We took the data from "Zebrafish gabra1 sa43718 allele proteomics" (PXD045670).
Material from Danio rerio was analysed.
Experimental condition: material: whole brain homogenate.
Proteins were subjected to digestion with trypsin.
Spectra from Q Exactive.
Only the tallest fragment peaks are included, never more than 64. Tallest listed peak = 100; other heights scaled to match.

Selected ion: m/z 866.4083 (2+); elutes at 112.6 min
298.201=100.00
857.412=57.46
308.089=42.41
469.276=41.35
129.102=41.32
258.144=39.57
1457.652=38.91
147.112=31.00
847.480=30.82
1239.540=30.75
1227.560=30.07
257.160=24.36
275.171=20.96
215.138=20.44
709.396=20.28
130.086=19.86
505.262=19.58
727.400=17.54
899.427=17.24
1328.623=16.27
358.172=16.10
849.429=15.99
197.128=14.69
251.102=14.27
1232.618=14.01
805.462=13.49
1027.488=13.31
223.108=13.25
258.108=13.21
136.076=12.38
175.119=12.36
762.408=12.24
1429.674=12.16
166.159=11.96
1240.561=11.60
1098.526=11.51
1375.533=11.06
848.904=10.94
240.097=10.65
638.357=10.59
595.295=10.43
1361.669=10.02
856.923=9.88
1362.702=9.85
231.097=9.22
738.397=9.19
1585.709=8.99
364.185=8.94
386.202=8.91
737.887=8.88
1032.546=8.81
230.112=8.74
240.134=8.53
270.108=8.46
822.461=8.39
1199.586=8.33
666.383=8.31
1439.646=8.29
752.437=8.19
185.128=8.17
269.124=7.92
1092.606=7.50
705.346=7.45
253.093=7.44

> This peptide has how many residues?
Peptide length = 15 residues.

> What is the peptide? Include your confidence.
ENAIDRAEQAETEQK [99%]

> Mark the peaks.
{"prec-H2O++": 857.41, "y_1-H2O": 129.10, "y_2-NH3": 258.14, "b_13": 1457.65, "y_1": 147.11, "b_11": 1227.56, "y_2-H2O": 257.16, "y_2": 275.17, "y_1-NH3": 130.09, "y_4": 505.26, "b_8": 899.43, "b_12": 1328.62, "b_9": 1027.49, "b_10": 1098.53, "y_10++": 595.30, "b_14": 1585.71, "y_3-H2O": 386.20, "b_13-H2O": 1439.65, "y_6": 705.35}

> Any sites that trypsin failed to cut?
1, located after R6.

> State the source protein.
Tropomyosin alpha-1 chain (tpm4a, Q5U3J6), residues 16 to 30.